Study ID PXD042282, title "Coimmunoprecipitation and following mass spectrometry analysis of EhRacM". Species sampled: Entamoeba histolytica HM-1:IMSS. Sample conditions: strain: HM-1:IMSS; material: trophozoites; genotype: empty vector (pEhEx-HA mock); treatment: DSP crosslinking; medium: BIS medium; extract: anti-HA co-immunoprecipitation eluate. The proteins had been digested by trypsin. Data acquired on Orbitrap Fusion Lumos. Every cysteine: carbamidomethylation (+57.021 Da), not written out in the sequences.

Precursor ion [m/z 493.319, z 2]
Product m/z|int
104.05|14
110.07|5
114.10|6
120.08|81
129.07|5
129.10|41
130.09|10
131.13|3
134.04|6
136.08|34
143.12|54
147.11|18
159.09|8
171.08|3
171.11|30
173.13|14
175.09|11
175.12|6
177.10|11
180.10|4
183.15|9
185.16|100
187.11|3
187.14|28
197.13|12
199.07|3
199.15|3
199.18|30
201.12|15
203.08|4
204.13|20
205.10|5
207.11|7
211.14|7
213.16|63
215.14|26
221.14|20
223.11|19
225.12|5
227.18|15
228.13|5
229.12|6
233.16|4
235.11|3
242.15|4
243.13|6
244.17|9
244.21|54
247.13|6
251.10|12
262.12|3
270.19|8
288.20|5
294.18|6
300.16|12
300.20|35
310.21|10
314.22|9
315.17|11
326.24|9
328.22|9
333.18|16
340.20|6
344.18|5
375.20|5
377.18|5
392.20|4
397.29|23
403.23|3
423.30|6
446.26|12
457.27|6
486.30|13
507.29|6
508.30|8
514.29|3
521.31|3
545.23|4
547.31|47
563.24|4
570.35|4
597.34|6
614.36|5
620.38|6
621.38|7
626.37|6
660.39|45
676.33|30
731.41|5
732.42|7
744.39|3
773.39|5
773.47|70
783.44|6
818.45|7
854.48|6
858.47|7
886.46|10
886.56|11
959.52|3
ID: VLLITLEGK
Confidence: near certain, 99%
Alternative assignments: -
Molecular formula: C46H84N10O13
Theoretical neutral mass: 984.6219 Da
Share of listed intensity explained: 37%
Bonds covered: 8 of 8
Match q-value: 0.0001
From protein: Elongator complex protein 2 (EHI_111020, C4M5I3)
Location: 111-119
Order not fixed by the main ion series: none
Peak annotations: 185.16 is a2+; 773.47 is y7+; 213.16 is b2+; 547.31 is y5+; 660.39 is y6+; 129.10 is y1-H2O+; 204.13 is y2+; 147.11 is y1+; 333.18 is y3+; 446.26 is y4+; 300.16 is LEG internal; 886.56 is y8+; 315.17 is y3-H2O+; 130.09 is y1-NH3+; 310.21 is LIT-H2O internal; 328.22 is LIT internal; 326.24 is b3+; 457.27 is ITLE internal; 344.18 is TLE internal; 187.11 is y2-NH3+